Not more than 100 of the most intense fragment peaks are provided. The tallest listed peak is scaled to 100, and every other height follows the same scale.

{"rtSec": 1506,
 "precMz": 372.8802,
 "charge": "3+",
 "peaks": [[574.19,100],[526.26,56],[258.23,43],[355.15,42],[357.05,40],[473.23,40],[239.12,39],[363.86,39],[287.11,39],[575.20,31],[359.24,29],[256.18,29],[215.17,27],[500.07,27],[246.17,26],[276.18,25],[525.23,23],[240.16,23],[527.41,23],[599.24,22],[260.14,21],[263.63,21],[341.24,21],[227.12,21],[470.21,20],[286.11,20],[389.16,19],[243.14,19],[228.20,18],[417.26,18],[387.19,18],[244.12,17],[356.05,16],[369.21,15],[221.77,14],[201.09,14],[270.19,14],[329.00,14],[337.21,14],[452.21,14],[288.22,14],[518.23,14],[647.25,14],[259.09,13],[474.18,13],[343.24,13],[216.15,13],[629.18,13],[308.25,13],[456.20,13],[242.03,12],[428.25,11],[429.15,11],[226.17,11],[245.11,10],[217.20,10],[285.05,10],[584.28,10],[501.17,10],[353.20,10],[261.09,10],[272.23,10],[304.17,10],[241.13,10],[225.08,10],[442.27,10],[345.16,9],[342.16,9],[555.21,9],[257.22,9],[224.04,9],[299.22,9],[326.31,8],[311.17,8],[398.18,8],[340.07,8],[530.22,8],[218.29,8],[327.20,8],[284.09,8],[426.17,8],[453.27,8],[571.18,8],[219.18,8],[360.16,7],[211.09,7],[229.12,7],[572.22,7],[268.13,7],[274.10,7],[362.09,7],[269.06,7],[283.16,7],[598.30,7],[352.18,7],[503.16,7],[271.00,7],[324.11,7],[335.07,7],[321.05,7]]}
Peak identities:
m/z 276.18: y(2)
m/z 389.16: y(3)
m/z 518.23: y(4)
m/z 647.25: y(5)
m/z 324.11: y(5)^2
m/z 256.18: b(2)
m/z 369.21: b(3)
m/z 470.21: b(4)
m/z 599.24: b(5)
m/z 239.12: b(2)-NH3
m/z 352.18: b(3)-NH3
Interpretation: VRLTEEIEK
Probability: 98%
Runners-up: n/a
Modified residues: none; Elemental formula: C48H85N13O17; Share of listed intensity explained: 13%; Cleavages seen: 6 of 8; Protein match: Methionyl-tRNA formyltransferase (fmt, P94463); Observed mass: 1115.619 Da; Residues the ladder does not order: V1-R2, E8-K9

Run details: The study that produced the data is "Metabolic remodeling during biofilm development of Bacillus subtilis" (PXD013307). The sample is from Bacillus subtilis subsp. subtilis NCIB 3610 = ATCC 6051 = DSM 10. Sample details: strain: NCIB 3610; material: pellicle biofilm cells; time: 28 h. The digest was prepared with trypsin. Fragment ions were generated by HCD. Fragment m/z values are accurate only to about 0.5.